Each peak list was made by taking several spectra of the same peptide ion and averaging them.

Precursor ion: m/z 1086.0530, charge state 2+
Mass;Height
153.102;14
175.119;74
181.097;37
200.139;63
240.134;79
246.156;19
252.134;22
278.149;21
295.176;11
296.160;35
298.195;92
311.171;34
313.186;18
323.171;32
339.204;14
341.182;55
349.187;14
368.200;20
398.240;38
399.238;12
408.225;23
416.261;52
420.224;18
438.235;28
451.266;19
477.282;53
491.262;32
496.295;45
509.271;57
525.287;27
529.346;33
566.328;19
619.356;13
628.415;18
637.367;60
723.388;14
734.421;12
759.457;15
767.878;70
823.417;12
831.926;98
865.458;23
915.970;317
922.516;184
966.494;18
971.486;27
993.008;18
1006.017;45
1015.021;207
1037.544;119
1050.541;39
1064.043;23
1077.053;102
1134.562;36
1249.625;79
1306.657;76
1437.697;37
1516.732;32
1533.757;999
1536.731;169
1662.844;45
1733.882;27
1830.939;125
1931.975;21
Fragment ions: y1 at 175.119 | y2 at 246.156 | y4 at 416.261 | y5 at 529.346 | y6 at 628.415 | y7 at 759.457 | y9 at 1037.544 | y12 at 1306.657 | y13 at 1437.697 | y14++ at 767.878 | y15 at 1662.844 | y15++ at 831.926 | y16 at 1733.882 | y17 at 1830.939 | y17++ at 915.970 | y18 at 1931.975 | y18++ at 966.494 | y19++ at 1015.021 | y20++ at 1050.541 | b3 at 240.134 | b4 at 341.182 | b5 at 438.235 | b6 at 509.271 | b7 at 637.367 | b8 at 734.421 | b9 at 865.458 | b12 at 1134.562 | y4-NH3 at 399.238 | y14-H2O at 1516.732 | y15-NH3++ at 823.417 | y19-H2O++ at 1006.017 | b4-H2O at 323.171 | b5-H2O at 420.224 | b6-H2O at 491.262 | b7-H2O at 619.356 | a4 at 313.186 | parent-H2O++ at 1077.053 | int. AK at 200.139 | int. PTP-H2O at 278.149 | int. PTP at 296.160 | int. TPAK at 398.240 | int. PAKPM at 525.287
Candidate: AAPTPAKPMGPN(+0.98)DYMVIGLAR
Probability: 0.99
Runners-up: none close
Modified residues: deamidation on N12; Elemental formula: C96H155N25O28S2; Calculated monoisotopic mass: 2170.0915 Da; Explained intensity: 54%; Order taken from the database: G10-N12, D13-Y14, G18-L19

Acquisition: Sample from Escherichia coli. Fragmentation = HCD.